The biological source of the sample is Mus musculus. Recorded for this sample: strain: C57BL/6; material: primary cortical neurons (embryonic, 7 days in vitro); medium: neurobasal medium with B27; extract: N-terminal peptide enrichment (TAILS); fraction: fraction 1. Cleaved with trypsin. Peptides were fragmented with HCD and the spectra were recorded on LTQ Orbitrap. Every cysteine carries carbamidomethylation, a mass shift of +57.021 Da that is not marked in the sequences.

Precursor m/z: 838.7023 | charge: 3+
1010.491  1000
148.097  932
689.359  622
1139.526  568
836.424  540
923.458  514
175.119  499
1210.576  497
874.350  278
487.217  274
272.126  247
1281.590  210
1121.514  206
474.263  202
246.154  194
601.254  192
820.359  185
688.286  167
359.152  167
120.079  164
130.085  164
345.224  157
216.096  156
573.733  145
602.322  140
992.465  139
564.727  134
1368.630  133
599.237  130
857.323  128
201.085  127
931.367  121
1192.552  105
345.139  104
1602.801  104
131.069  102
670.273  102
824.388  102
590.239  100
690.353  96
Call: unidentified